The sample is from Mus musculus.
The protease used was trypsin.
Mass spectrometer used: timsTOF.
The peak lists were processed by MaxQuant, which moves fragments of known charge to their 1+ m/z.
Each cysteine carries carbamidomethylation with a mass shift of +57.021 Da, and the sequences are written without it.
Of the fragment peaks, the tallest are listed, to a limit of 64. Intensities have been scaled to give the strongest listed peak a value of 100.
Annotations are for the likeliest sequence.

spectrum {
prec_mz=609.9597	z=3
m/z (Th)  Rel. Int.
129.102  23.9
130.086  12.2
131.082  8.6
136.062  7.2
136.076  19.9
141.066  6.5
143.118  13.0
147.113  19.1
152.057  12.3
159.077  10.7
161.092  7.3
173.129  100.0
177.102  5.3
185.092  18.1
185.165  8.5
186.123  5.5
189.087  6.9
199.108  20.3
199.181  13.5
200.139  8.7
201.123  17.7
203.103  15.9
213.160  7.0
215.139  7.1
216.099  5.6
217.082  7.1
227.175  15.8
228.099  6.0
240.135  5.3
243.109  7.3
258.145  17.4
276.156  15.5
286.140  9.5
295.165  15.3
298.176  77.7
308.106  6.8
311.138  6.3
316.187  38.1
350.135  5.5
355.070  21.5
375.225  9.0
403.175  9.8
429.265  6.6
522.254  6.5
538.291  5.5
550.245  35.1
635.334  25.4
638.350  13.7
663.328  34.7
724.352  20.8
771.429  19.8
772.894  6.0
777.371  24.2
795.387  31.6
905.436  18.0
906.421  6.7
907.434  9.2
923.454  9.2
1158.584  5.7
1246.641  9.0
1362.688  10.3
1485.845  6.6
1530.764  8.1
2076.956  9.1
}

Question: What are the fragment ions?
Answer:
y1-H2O 129.102
y1-NH3 130.086
b2-NH3++ 136.062
immonium Y 136.076
y1 147.113
y2-H2O 258.145
y2 276.156
int. DAY 350.135
y3 375.225
b3 403.175
a4 522.254
y4 538.291
b4 550.245
a5 635.334
b5 663.328
y6 724.352
b6 777.371
y7 795.387
b7 905.436
y8-NH3 906.421
y8 923.454

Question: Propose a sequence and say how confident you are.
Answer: MRDFINQQADAYVEK
Assignment confidence: high, 99%